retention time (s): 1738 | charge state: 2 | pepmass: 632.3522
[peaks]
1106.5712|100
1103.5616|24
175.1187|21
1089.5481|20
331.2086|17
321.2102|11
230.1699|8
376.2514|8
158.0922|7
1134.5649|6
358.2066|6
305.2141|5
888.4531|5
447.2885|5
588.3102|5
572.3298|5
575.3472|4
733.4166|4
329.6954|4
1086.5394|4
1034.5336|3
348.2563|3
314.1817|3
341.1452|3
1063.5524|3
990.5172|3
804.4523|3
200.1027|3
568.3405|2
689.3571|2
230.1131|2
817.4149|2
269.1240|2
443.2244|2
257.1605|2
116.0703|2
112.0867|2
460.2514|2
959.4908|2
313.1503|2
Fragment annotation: y(1) +R = 175.1187 | y(3) +GV = 331.2086 | y(4) +E = 460.2514 | y(6) +GA = 588.3102 | y(7) +T = 689.3571 | y(8) +Q = 817.4149 | y(9) +A = 888.4531 | b(1) +(+304.21)-A = 376.2514 | b(2) +A = 447.2885 | b(3) +Q = 575.3472 | b(5) +TG = 733.4166 | b(6) +A = 804.4523 | b(8) +EG = 990.5172 | y(1)-NH3 = 158.0922 | y(2)-NH3 = 257.1605 | y(3)-NH3 = 314.1817 | y(4)-NH3 = 443.2244 | a(1) = 348.2563 | int(TGA) = 230.1131 | immonium R-NH3 = 112.0867 | tag ion = 305.2141
Peptide call: (+304.21)-AAQTGAEGVR
Certainty: 99%
Calculated monoisotopic mass: 1262.6904 Da
Mass error: -0.4 ppm
Explained intensity: 34%
Protein: Centromere-associated protein E (Cenpe, Q6RT24)
Position in protein: 242-251
Protein's organism: Mus musculus
Measured neutral mass: 1262.690 Da

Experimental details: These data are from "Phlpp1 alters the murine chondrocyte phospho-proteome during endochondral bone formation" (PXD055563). Organism: Mus musculus. Sample conditions: material: chondrocytes; extract: total protein (unenriched); fraction: 04. Digestion protease: trypsin. Spectra were acquired on Orbitrap Fusion Lumos.